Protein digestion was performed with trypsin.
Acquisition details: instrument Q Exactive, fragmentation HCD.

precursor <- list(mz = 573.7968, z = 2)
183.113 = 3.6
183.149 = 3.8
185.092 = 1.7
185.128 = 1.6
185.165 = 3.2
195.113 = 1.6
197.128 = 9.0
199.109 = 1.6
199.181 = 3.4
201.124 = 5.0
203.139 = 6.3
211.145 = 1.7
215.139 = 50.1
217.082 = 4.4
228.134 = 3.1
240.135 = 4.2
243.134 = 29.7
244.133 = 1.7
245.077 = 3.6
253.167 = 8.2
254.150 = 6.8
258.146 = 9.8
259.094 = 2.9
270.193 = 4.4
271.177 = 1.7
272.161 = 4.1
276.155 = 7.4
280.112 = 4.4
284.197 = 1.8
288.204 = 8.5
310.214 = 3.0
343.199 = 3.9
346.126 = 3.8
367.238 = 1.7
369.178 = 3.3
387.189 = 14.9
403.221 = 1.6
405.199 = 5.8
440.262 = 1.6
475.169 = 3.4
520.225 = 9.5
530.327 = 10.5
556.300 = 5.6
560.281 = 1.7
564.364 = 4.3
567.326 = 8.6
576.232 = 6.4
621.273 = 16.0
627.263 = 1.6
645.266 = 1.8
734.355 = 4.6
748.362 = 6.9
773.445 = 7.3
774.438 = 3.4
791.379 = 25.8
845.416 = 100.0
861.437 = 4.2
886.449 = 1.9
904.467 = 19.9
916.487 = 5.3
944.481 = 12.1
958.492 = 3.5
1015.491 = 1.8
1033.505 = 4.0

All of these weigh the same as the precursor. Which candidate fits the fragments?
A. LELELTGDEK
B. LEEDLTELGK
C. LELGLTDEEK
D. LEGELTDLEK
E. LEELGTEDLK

Answer: C
b and y ions with a match: 5 for A, 3 for B, 9 for C, 4 for D and 3 for E.

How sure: 99%
Ion assignments:
215.14 a2
243.13 b2
254.15 int GLT-H2O
258.15 y2-H2O
272.16 int GLT
276.16 y2
284.20 int LGL
346.13 int TDE
387.19 y3-H2O
405.20 y3
475.17 int TDEE
520.23 y4
621.27 y5
734.36 y6
791.38 y7
886.45 y8-H2O
904.47 y8
1015.49 y9-H2O
1033.51 y9